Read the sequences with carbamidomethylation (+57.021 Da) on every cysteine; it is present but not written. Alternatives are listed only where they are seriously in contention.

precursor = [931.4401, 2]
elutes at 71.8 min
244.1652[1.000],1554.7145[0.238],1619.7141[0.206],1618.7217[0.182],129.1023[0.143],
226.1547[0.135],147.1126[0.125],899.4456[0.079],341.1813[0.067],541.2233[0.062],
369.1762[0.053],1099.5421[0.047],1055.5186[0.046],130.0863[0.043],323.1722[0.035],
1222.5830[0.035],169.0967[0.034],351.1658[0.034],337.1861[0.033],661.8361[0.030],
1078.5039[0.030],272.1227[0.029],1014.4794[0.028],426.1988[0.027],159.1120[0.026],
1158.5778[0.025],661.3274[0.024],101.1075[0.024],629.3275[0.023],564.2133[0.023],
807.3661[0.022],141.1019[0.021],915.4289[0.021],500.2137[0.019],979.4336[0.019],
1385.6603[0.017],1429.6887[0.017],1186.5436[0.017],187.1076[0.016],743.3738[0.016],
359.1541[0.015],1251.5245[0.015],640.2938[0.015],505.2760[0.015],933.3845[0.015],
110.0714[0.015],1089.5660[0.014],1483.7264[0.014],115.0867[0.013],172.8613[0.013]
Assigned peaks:
  147.1126 y1
  244.1652 y2
  807.3661 y7
  1222.5830 y11
  661.3274 y12++
  369.1762 b4
  426.1988 b5
  541.2233 b6
  640.2938 b7
  1055.5186 b11
  1618.7217 b16
  129.1023 y1-H2O
  130.0863 y1-NH3
  226.1547 y2-H2O
  341.1813 y3-H2O
  743.3738 y7-CH4SO
  629.3275 y12-CH4SO++
  351.1658 b4-H2O
  1554.7145 b16-CH4SO
  899.4456 prec-CH4SO++
  159.1120 SV-CO internal
  169.0967 SV-H2O internal
  187.1076 SV internal
  272.1227 VGD internal
  359.1541 SVGD internal
  564.2133 PGM[Oxidation]FD internal
  101.1075 K immonium
  1619.7141 b16 iso1
Proposed peptide: [Gln->pyro-Glu]-QASVGDVSTARPGM[Oxidation]FDPK
Certainty: probable, 90%
PTMs: cyclisation to pyroglutamate on the N-terminus and oxidation on M14 | Molecular formula: C79H124N22O28S | Calculated monoisotopic mass: 1860.8676 Da | Share of listed intensity explained: 85% | Observed mass: 1860.866 Da | Order not shown by the fragments: Q1-V4, S8-R11, P12-D16

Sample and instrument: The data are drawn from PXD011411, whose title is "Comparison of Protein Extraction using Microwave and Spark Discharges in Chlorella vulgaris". Sample: Chlorella vulgaris. Recorded for this sample: material: whole cells; treatment: spark discharge; extract: pellet; time: directly processed. Protease for the digest: trypsin. The mass spectrometer used was Q Exactive, with HCD as the fragmentation method.